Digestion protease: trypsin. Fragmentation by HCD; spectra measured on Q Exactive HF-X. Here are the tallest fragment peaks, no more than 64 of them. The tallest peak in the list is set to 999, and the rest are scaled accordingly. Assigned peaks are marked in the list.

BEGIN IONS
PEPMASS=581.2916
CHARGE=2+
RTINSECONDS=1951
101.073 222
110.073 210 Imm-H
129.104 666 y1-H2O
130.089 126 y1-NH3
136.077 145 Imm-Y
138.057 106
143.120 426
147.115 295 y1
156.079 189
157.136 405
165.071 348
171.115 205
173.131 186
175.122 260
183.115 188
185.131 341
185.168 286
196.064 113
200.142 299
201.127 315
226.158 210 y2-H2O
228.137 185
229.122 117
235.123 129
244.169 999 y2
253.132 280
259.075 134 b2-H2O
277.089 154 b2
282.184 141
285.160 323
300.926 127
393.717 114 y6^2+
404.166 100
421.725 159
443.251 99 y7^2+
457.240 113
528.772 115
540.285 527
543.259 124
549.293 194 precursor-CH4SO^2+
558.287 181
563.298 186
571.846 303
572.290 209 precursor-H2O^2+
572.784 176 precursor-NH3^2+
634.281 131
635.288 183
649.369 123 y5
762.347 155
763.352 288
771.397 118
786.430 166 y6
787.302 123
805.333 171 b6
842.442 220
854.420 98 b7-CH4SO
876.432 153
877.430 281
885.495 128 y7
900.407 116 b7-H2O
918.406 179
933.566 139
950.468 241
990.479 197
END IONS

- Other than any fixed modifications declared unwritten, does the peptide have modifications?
  Yes. Modification list: oxidation on M2.

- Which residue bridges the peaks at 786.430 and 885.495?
  The residue mass of valine (V) is 99.068, which matches the gap of 99.065.

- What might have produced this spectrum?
  EM[Oxidation]VHEYLPK
Posterior probability: 0.99

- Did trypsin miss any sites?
  No site was missed.

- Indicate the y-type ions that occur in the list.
  y1, y2, y5, y6 and y7.